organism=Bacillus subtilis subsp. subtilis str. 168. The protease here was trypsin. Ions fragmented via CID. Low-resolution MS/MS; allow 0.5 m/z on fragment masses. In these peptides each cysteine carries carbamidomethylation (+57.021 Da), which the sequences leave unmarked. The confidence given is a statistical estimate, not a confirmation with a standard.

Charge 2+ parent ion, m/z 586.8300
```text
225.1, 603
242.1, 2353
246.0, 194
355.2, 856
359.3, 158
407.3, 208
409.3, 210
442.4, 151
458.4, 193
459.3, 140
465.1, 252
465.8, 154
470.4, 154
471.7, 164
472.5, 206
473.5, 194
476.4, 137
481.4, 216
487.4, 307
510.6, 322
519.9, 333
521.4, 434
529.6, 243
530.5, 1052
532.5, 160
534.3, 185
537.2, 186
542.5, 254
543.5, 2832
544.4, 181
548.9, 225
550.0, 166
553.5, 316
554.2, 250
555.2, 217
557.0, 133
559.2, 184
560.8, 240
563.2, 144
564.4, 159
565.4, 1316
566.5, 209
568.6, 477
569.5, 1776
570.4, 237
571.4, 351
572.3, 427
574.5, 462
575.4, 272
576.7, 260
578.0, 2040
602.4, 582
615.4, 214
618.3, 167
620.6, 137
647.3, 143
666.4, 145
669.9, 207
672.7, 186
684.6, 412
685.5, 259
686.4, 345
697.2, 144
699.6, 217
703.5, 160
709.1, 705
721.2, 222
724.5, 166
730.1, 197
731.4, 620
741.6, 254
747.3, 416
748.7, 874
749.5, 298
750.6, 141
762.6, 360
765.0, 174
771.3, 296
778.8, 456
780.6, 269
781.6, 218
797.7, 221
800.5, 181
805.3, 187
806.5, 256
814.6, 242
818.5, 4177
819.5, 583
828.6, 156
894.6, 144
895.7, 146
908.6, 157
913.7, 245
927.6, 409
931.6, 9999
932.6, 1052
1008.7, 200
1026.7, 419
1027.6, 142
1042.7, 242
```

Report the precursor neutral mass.
(m/z − 1.00728) × 2 = 1171.645 Da.

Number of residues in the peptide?
A total of 10 residues.

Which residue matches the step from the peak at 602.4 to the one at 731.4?
Gap: 129.0 | Match: glutamate (E) | Residue mass: 129.0

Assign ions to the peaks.
- 487.4: y4
- 602.4: y5 +D
- 731.4: y6 +E
- 818.5: y7 +S
- 931.6: y8 +L
- 530.5: y9 2+ +Q
- 242.1: b2 +IQ
- 355.2: b3 +L
- 571.4: b5 +SE
- 686.4: b6 +D
- 814.6: b7 +Q
- 927.6: b8 +I
- 1026.7: b9 +V
- 225.1: b2-NH3
- 578.0: p-H2O 2+
- 819.5: y7 isotope
- 932.6: y8 isotope
- 1027.6: b9 isotope

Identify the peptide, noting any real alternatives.
IQLSEDQIVK (prob. 0.99)